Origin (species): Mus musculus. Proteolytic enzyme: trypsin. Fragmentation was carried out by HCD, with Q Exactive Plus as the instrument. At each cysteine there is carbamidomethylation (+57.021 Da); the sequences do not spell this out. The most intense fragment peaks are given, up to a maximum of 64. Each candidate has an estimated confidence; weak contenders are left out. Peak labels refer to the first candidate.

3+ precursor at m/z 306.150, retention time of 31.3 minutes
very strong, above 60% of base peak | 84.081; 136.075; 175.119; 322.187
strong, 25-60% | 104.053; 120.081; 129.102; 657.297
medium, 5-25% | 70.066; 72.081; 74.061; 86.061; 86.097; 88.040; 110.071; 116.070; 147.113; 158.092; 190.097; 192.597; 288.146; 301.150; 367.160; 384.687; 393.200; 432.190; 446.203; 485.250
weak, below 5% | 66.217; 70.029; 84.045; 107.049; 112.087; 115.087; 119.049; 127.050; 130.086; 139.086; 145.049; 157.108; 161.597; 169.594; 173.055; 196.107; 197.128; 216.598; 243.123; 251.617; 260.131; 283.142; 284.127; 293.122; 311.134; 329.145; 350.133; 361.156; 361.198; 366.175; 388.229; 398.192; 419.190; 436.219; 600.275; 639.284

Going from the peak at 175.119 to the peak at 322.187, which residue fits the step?
For a gap of 147.068, the match is phenylalanine (F), with residue mass 147.068.

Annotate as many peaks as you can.
m/z 84.081: immonium K-NH3
m/z 88.040: immonium D
m/z 104.053: immonium M
m/z 112.087: immonium R-NH3
m/z 120.081: immonium F
m/z 136.075: immonium Y
m/z 157.108: y1-H2O
m/z 158.092: y1-NH3
m/z 161.597: y2 2+
m/z 173.055: int(GD)
m/z 175.119: y1
m/z 216.598: b4 2+
m/z 301.150: int(KGD)
m/z 322.187: y2
m/z 384.687: y6-NH3 2+
m/z 393.200: y6 2+
m/z 432.190: b4
m/z 485.250: y3
m/z 600.275: y4
m/z 639.284: y5-H2O
m/z 657.297: y5

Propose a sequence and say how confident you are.
MKGDYFR
Estimated confidence: 0.99
Alternatives: none close